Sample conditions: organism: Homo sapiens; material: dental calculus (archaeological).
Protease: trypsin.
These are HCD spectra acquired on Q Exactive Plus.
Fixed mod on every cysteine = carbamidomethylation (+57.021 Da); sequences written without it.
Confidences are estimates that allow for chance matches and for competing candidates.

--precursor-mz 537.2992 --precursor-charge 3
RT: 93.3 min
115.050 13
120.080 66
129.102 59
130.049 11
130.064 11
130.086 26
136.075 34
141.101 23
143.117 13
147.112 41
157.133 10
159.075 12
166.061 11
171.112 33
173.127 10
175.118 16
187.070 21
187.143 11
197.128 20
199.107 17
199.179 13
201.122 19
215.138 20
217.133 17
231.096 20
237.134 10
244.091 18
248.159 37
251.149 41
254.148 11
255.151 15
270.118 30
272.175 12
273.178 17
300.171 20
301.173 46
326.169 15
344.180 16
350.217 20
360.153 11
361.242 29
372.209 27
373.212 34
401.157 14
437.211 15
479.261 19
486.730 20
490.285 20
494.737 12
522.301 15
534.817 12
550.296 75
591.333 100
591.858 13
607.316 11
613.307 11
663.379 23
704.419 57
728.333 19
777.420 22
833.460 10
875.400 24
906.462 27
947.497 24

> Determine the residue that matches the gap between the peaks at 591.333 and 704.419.
Observed difference: 113.086. Matching residue: leucine or isoleucine (L/I). Residue mass: 113.084.

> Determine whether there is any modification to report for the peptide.
No, none to report.

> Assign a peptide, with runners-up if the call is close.
IHVEALGGEITELTK (prob. 0.99)

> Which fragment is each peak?
y1 at 147.112, y2 at 248.159, y3 at 361.242, y4 at 490.285, y5 at 591.333, y6 at 704.419, y7 at 833.460, y9 at 947.497, b2 at 251.149, b3 at 350.217, b4 at 479.261, b5 at 550.296, b6 at 663.379, b8 at 777.420, b9 at 906.462, y1-H2O at 129.102, y1-NH3 at 130.086, y4-NH3++ at 237.134, a5 at 522.301, int(GGE) at 244.091, int(EIT-H2O) at 326.169, int(EIT) at 344.180, int(HVEA) at 437.211

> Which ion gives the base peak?
For m/z 591.333, the assignment is y5: the last 5 residues (TELTK), charge 1+.

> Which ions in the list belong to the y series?
y1, y2, y3, y4, y5, y6, y7 and y9.

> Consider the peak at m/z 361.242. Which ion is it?
The signal at m/z 361.242 corresponds to y3, namely the last 3 residues (LTK), charge 1+.

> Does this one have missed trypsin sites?
None.